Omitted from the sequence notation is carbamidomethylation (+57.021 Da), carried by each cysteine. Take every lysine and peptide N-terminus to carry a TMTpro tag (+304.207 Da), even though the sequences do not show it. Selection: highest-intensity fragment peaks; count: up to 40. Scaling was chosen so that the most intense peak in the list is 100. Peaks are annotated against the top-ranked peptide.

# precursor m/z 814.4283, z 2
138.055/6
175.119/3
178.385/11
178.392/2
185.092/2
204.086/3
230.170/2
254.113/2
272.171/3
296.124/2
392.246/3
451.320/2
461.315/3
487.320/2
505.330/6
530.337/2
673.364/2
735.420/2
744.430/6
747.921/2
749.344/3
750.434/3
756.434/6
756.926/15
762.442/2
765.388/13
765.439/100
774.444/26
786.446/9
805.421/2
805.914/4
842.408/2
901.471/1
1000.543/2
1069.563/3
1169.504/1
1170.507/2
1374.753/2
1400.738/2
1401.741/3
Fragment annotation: 175.119 (y1), 272.171 (y2), 673.364 (y7), 786.446 (y8), 901.471 (y9), 1000.543 (y10), 461.315 (b1), 842.408 (b4), 1069.563 (y11-H3PO4), 530.337 (b2-H3PO4), 744.430 (b4-H3PO4), 765.439 (prec-H3PO4++), 805.421 (prec-H2O++), 805.914 (prec-NH3++), 185.092 (internal SP)
Peptide: RS[Phospho]VDISLGGSPR
Estimated confidence: 99%
Modified residues: phosphorylation on S2
Formula: C59[13C]7H116N19[15N]2O24P
Calculated mass: 1626.8415 Da
Share of listed intensity explained: 54%
Backbone bonds with an ion: 7 of 11
Protein's organism: Mus musculus
Order not shown by the fragments: S6-S10

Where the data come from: The sample originates from Mus musculus. Sample details: strain: Collaborative Cross strains (mixed in multiplex); material: kidney; treatment: fasted 6 hours; extract: Fe-NTA phosphopeptide enrichment; multiplexed samples: male and female mice of 58 Collaborative Cross strains plus pooled reference. For digestion, trypsin was used. Fragment ions were generated by HCD.